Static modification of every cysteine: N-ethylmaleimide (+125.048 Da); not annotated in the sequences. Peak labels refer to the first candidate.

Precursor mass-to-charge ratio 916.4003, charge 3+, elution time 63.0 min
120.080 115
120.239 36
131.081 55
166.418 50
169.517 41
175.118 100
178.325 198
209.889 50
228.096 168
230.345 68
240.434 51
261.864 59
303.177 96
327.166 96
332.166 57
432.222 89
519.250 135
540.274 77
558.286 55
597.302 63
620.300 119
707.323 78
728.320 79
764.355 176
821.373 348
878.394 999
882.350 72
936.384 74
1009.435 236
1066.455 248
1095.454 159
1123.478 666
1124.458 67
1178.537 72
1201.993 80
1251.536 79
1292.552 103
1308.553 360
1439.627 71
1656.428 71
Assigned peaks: 120.08 [imm F]; 131.08 [a(2)]; 175.12 [y(1)]; 228.10 [b(3)-H2O]; 303.18 [y(2)]; 327.17 [b(4)-H2O]; 432.22 [y(3)]; 519.25 [y(4)]; 540.27 [b(7)-H2O]; 558.29 [b(7)]; 597.30 [b(8)-H2O]; 620.30 [y(5)]; 707.32 [y(6)]; 728.32 [y(15)++]; 764.36 [y(7)]; 821.37 [y(8)]; 878.39 [y(9)]; 936.38 [y(20)++]; 1009.44 [y(10)]; 1066.46 [y(11)]; 1095.45 [y(24)++]; 1123.48 [y(12)]; 1178.54 [b(15)]; 1201.99 [y(27)++]; 1251.54 [y(13)]; 1292.55 [b(16)]; 1308.55 [y(14)]; 1439.63 [b(17)]
Shortlist:
1. SASVGGVGGGFGGMGNFGQGGMGGGSTSEQR (99%)
Mods: none | Formula: C110H171N37O42S2 | Calculated monoisotopic mass: 2746.1824 Da | Precursor error: -1.2 ppm | Share of listed intensity explained: 86%

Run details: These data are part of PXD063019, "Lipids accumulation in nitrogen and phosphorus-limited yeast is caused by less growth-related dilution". The study's record names Yarrowia lipolytica and Rhodotorula toruloides. Sample details: strain: IFO0880; material: cells; method: label-free data-dependent acquisition, Orbitrap Fusion Lumos. Proteins were subjected to digestion with trypsin. Fragment ions were generated by HCD.